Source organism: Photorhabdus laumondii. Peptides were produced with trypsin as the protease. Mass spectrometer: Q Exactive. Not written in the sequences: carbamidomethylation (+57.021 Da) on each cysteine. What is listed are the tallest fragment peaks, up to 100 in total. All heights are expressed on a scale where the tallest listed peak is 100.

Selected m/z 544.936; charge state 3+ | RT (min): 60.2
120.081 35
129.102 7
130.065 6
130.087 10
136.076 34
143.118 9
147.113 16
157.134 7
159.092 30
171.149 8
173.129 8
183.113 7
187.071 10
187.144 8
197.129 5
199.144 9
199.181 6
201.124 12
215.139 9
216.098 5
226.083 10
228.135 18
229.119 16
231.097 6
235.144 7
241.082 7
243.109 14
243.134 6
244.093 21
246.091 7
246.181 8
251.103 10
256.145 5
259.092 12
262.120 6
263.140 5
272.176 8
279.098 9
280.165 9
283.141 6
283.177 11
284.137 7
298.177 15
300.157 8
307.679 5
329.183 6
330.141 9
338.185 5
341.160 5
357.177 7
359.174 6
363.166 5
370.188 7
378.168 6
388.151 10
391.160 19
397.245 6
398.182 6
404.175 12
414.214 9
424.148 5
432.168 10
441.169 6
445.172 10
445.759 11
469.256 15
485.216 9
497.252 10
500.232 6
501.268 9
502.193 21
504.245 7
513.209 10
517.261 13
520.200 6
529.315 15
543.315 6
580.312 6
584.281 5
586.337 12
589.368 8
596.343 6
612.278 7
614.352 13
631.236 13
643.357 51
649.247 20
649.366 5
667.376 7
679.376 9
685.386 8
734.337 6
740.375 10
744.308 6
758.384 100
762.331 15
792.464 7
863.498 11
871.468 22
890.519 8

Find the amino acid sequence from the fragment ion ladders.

The precursor sits at m/z 544.936 with charge 3+, so the neutral mass is 1631.786 Da.

For the y series, read from the C-terminus and start from water plus a proton (19.018):
y1 147.113: +128.095 = K
y2 246.181: +99.068 = V
y4 529.315: +283.134 = a mass that would fit P + W
y5 586.337: +57.022 = G
y6 643.357: +57.020 = G
y7 758.384: +115.027 = D
y8 871.468: +113.084 = L/I
The whole peptide (MH+) lies 761.33 above the last y ion, matching an unread stretch

Reading from the N-terminal end, the b series starts at a proton (1.007):
b2 259.092: +258.085 = maybe E + E
b? 520.200: +261.108 = a mass that would fit F + N
b? 649.247: +129.047 = E
b? 762.331: +113.084 = L/I

These steps get as far as {258.085}{261.108}ELLDGG{283.134}VK, leaving the gaps open. L is written for L/I.

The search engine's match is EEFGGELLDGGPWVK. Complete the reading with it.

258.085 = EE (calculated 258.085)
261.108 = FGG (calculated 261.111)
283.134 = PW (calculated 283.132)
Total: 1631.783 Da calculated, 1631.786 Da from the precursor.

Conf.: 99%
Peaks accounted for: 147.113 (y_1); 246.181 (y_2); 529.315 (y_4); 586.337 (y_5); 643.357 (y_6); 758.384 (y_7); 871.468 (y_8); 259.092 (b_2); 520.200 (b_5); 649.247 (b_6); 762.331 (b_7); 129.102 (y_1-H2O); 130.087 (y_1-NH3); 740.375 (y_7-H2O); 241.082 (b_2-H2O); 388.151 (b_3-H2O); 445.172 (b_4-H2O); 502.193 (b_5-H2O); 631.236 (b_6-H2O); 231.097 (a_2); 378.168 (a_3); 734.337 (a_7); 226.083 (internal GGE-H2O); 244.093 (internal GGE); 262.120 (internal FGG); 300.157 (internal GEL); 341.160 (internal GPW); 357.177 (internal GGEL); 391.160 (internal EFGG); 398.182 (internal GGPW); 120.081 (F immonium); 159.092 (W immonium)